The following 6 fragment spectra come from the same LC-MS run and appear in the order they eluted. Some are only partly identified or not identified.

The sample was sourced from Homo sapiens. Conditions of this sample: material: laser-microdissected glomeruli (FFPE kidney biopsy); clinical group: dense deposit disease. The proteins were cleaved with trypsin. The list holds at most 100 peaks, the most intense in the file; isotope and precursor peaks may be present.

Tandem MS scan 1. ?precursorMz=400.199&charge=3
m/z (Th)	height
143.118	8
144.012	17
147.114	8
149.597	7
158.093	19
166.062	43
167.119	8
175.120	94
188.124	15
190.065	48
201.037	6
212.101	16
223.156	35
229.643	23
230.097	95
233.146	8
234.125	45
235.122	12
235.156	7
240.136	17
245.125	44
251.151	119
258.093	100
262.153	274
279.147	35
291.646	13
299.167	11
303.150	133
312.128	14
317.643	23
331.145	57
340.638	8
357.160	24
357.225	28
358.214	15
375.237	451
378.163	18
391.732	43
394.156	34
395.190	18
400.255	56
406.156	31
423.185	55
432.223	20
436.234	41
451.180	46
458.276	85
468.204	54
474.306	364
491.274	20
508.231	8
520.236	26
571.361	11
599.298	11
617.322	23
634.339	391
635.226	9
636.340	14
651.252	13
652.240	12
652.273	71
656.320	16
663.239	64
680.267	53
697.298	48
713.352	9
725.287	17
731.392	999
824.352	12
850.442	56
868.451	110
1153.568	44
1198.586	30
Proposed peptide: (+57.02)-C(+57.02)LHPC(+57.02)VISR
Match confidence: highly likely, 90%
Ions assigned:
y6 731.392
y3 375.237
y5 634.339
y4 474.306
y2 262.153
a2 303.150
int(LH) 251.151
y7 868.451
int(PC(+57.02)) 258.093
int(PC(+57.02)-CO) 230.097
y1 175.120
b2 331.145
y7-H2O 850.442
b3 468.204
a1 190.065
a5 697.298
y2-NH3 245.125
int(LH-CO) 223.156
precursor 1198.586
y3-H2O 357.225
int(PC(+57.02)V) 357.160
y8^2+ 491.274
y1-NH3 158.093
b5 725.287
y3^2+ 188.124
y3-NH3 358.214
b6 824.352
int(HP) 235.122

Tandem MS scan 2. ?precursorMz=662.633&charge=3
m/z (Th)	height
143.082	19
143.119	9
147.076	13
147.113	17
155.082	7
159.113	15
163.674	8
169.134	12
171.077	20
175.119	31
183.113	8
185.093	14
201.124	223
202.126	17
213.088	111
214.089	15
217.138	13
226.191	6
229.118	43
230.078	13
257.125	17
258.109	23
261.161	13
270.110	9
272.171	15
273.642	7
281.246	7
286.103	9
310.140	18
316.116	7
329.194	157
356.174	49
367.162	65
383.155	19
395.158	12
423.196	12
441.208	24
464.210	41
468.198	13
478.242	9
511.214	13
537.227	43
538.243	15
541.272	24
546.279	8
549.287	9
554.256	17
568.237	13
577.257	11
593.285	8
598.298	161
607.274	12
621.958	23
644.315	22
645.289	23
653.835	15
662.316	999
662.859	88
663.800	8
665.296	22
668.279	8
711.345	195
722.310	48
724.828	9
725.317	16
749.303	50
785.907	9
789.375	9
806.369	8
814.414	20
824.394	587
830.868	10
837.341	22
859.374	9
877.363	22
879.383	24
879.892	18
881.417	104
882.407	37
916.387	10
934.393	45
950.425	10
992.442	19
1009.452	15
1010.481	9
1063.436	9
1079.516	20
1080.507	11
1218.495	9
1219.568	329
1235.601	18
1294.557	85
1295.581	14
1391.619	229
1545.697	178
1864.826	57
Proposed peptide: DIPDPGPP(+15.99)GDQGP(+15.99)P(+15.99)GPDGPR
Match confidence: more likely than not, 65%
Ions assigned:
y8 824.394
y14 1391.619
a2 201.124
y7 711.345
y16 1545.697
y6 598.298
y3 329.194
int(PD) 213.088
y9 881.417
y13 1294.557
int(PDPG) 367.162
y7^2+ 356.174
b2 229.118
int(PGPP(+15.99)GD) 537.227
int(PDPGP) 464.210
y1 175.119
y9^2+ 441.208
y18^2+ 879.383
y5 541.272
int(P(+15.99)G) 171.077
int(PP(+15.99)GD) 383.155
int(P(+15.99)G-CO) 143.082
y10-NH3 992.442
y18^2+ isotope 879.892
int(PDP) 310.140
a2 isotope 202.126
int(PD) isotope 214.089
y2 272.171
y10 1009.452
b5 538.243
int(PD-CO) 185.093
int(PP(+15.99)GDQ) 511.214
int(PP(+15.99)GDQG) 568.237
b4-H2O 423.196
b6-H2O 577.257
y17^2+ 830.868
y15^2+ 724.828
int(P(+15.99)GD) 286.103
int(DPG) 270.110
y8-H2O 806.369
int(PG) 155.082

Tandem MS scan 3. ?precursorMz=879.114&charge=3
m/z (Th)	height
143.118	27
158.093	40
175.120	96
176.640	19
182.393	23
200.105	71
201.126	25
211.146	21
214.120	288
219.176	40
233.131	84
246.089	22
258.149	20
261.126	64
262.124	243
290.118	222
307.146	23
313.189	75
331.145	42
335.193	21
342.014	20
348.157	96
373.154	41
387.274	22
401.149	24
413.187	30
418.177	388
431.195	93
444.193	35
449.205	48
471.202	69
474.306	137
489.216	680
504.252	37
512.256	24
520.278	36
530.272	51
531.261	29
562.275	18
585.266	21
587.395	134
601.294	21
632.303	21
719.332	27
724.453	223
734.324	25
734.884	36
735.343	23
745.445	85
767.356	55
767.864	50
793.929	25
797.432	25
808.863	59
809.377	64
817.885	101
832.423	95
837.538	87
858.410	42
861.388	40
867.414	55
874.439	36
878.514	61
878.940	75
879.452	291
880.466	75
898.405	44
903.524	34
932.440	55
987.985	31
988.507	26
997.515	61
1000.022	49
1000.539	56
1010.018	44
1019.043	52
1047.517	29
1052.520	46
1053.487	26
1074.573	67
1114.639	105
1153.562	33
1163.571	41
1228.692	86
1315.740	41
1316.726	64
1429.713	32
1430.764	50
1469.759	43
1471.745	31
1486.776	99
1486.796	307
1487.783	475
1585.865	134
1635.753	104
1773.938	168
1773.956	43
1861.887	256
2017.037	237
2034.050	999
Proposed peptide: (+57.02)-TMQALPYSTVGNSNNYLHLSVLR
Match confidence: more likely than not, 70%
Ions assigned:
y18 2034.050
b4 489.216
b3 418.177
a2 262.124
y18-NH3 2017.037
y6 724.453
b2 290.118
y16 1773.938
y4 474.306
y5 587.395
y14 1585.865
y9 1114.639
b15 1635.753
y13 1486.776
y1 175.120
int(PYS) 348.157
y7 837.538
y10 1228.692
int(PY-CO) 233.131
int(QAL) 313.189
int(QA) 200.105
b4-H2O 471.202
int(PY) 261.126
int(PYST) 449.205
y13-NH3 1469.759
int(MQA) 331.145
y11 1315.740
y1-NH3 158.093
y13-H2O^2+ 734.884
int(TV) 201.126
b3-NH3 401.149
y3 387.274
int(LP) 211.146
b5-NH3 585.266
int(TVG) 258.149

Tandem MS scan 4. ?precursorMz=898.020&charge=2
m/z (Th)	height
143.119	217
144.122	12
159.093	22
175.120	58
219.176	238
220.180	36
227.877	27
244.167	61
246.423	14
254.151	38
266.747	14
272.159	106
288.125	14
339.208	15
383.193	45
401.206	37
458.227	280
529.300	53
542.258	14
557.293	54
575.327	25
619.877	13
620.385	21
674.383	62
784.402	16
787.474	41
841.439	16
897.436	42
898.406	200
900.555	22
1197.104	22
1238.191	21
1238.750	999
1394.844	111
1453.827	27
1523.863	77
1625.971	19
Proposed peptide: (+57.02)-ITEGVPQLLIVLTADR
Match confidence: more likely than not, 70%
Ions assigned:
y11 1238.750
b4 458.227
a1 143.119
y13 1394.844
b2 272.159
y14 1523.863
y6 674.383
a2 244.167
y1 175.120
b5 557.293
a5 529.300
b3-H2O 383.193
y7 787.474
b2-H2O 254.151
b3 401.206
y5 575.327
y8 900.555
y11^2+ 619.877
a1 isotope 144.122

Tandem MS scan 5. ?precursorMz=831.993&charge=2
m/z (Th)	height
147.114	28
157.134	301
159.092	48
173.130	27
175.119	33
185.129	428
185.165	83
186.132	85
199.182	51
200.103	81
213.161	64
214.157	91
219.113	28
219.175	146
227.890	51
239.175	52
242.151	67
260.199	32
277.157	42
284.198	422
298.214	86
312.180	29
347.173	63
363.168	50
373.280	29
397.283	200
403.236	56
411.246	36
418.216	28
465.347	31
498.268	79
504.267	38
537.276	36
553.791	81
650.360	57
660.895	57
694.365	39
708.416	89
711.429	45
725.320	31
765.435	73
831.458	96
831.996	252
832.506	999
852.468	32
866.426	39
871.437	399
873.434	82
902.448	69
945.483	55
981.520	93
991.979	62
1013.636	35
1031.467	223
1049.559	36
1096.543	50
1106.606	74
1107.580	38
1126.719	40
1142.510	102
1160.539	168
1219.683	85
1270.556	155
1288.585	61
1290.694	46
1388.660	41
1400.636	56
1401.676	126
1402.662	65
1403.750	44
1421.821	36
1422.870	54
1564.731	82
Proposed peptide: (+57.02)-ALTGHLEEVVLALLK
Match confidence: less likely, 30%
Ions assigned:
precursor^2+ 831.996
a2 214.157
b11 1219.683
b10^2+ 553.791
b10 1106.606
b2 242.151
b6 650.360
y12^2+ 660.895
b12 1290.694
y13^2+ 711.429
y10 1126.719
b9^2+ 504.267
y13 1421.821
b5 537.276
y9 1013.636
y2 260.199
y3 373.280
y1 147.114

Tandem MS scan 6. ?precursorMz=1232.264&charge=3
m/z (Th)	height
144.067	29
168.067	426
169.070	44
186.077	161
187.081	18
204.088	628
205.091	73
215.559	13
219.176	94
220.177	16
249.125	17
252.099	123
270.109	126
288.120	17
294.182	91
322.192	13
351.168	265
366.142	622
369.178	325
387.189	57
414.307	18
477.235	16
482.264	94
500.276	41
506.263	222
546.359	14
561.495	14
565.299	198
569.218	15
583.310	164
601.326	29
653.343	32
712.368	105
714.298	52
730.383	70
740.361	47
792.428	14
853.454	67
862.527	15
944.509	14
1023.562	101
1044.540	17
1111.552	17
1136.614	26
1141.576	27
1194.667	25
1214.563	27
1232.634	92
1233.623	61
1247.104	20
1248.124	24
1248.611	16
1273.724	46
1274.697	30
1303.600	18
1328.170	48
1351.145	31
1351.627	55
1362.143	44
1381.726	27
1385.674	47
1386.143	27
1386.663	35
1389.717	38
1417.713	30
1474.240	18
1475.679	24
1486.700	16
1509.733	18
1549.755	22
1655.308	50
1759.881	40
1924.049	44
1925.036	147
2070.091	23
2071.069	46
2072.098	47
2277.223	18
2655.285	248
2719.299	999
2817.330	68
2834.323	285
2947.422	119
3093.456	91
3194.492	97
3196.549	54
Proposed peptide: (+57.02)-ETVLTFIDPEGSEVDM(+15.99)VEEIDHIGIISFPDFK
Match confidence: more likely than not, 65%
Competing matches: E(+57.02)TVLTFIDPEGSEVDM(+15.99)VEEIDHIGIISFPDFK [less likely, 5%]
Ions assigned, assuming the first:
y24 2719.299
b3-H2O 369.178
y25 2834.323
y24-CH4SO 2655.285
y4 506.263
b5-H2O 583.310
b2-H2O 270.109
y26 2947.422
y9 1023.562
b4-H2O 482.264
y2 294.182
b6-H2O 730.383
y25-NH3 2817.330
y7 853.454
b3 387.189
y24-NH3^2+ 1351.627
y6 740.361
y11 1273.724
b4 500.276
y15 1759.881
y5 653.343
y24-H2O^2+ 1351.145
b5 601.326
y10 1136.614
b13 1475.679
y22^2+ 1247.104
b2 288.120
int(TF) 249.125
int(TFID) 477.235